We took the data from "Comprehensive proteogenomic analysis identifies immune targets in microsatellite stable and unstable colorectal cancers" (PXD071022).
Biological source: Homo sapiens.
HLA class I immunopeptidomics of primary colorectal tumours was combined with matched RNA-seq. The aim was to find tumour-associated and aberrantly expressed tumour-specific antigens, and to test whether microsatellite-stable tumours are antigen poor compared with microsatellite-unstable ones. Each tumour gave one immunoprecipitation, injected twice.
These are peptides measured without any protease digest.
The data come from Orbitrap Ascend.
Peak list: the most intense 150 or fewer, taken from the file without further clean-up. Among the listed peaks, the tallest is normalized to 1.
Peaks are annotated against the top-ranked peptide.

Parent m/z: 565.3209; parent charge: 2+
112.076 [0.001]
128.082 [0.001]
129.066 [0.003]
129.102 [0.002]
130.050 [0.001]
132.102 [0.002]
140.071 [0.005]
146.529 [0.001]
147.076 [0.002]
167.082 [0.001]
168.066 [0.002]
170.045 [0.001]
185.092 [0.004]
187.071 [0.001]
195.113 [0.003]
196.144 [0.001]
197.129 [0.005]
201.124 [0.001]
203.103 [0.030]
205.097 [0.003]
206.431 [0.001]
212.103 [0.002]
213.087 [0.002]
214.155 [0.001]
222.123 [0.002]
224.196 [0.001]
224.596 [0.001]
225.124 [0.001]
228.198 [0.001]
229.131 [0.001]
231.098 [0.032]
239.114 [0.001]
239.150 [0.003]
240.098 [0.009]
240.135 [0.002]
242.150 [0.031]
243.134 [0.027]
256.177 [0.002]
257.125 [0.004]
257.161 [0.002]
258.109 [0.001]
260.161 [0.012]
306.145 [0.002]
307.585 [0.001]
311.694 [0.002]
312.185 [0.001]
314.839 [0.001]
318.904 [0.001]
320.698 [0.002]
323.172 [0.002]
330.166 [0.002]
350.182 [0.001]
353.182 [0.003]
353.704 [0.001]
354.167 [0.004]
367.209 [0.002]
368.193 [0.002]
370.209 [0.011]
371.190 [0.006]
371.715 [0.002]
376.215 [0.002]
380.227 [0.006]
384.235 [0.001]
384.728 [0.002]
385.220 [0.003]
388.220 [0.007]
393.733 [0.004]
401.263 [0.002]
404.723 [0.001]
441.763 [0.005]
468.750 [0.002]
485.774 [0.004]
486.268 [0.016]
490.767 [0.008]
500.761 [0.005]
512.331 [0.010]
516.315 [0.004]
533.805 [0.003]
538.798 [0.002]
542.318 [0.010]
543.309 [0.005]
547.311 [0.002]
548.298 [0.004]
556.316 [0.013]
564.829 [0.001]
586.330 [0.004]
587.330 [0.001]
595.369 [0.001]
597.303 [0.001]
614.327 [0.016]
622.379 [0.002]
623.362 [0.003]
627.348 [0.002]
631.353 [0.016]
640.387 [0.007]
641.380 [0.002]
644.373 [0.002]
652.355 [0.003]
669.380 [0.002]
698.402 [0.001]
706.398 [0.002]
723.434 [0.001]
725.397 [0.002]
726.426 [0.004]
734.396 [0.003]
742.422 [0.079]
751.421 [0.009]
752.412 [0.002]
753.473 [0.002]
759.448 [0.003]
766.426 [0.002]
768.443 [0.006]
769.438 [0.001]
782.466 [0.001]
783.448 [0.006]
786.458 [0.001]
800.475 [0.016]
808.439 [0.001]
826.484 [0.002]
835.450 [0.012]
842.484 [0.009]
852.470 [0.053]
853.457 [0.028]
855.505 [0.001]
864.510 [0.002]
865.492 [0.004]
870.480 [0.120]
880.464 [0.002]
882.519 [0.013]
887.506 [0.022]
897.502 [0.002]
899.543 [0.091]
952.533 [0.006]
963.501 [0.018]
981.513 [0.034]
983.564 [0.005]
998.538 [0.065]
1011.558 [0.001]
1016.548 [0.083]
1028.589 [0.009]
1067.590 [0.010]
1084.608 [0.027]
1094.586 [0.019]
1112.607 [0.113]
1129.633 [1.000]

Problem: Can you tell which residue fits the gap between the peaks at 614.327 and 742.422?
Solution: The spacing comes out at 128.095. That corresponds to lysine (K), residue mass 128.095.

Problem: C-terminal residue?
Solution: Leucine or isoleucine, symbol L/I.

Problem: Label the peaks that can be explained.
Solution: y1 132.102; a2 203.103; b2-H2O 213.087; b2 231.098; y2-H2O 242.150; y2-NH3 243.134; y2 260.161; b3 330.166; int. EVR-H2O 367.209; y3-H2O 370.209; y3-NH3 371.190; b6^2 371.715; int. VRQ 384.235; int. EVR 385.220; y3 388.220; y7-NH3^2 441.763; b4 486.268; b8-H2O^2 490.767; int. VRQK 512.331; y4 516.315; p-H2O^2 556.316; a5 586.330; a5 isotope 587.330; b5-NH3 597.303; b5 614.327; y5-NH3 627.348; y5 644.373; b6-NH3 725.397; b6 742.422; y6-NH3 783.448; y6 800.475; a7 842.484; b7-H2O 852.470; b7-NH3 853.457; b7 870.480; y7-NH3 882.519; y7 899.543; b8-NH3 981.513; b8 998.538; y8-NH3 1011.558; y8 1028.589; p 1129.633

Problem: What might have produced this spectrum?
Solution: TEVRQKQQL (confidence 99%)

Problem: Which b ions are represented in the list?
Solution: b2, b3, b4, b5, b6, b7 and b8.

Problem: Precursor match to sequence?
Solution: Error +1.9 ppm vs. calculated m/z 565.3198.

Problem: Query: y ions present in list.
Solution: y1, y2, y3, y4, y5, y6, y7 and y8.